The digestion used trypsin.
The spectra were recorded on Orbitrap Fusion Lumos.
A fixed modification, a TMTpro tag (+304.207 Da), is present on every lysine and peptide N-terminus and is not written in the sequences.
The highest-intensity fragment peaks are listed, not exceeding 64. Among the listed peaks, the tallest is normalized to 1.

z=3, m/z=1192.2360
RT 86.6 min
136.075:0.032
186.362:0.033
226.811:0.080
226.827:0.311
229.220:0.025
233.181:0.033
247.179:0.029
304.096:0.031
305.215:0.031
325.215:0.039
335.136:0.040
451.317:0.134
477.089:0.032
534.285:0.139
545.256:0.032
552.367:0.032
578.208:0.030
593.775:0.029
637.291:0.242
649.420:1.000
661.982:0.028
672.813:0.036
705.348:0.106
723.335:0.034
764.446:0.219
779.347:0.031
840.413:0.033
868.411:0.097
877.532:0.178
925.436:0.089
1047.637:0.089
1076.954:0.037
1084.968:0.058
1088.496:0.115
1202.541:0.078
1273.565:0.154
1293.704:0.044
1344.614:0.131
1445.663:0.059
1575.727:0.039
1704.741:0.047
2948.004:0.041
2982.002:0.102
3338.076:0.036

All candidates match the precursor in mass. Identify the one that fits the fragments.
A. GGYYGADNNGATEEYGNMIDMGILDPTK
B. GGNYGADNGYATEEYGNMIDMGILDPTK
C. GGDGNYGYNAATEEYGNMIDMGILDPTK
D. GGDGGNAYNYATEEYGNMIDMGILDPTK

C, which is GGDGNYGYNAATEEYGNMIDMGILDPTK. Matched b and y ions by option: 11 for A, 11 for B, 16 for C and 12 for D.

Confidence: firm
Assigned peaks:
mz,ion
451.317,y1
552.367,y2
649.420,y3
325.215,y3++
764.446,y4
877.532,y5
1047.637,y7
1293.704,y9
534.285,b3
705.348,b5
868.411,b6
925.436,b7
1088.496,b8
1202.541,b9
1344.614,b11
1445.663,b12
840.413,a6
304.096,int. DMG
335.136,int. GNY
136.075,imm. Y
305.215,intact tag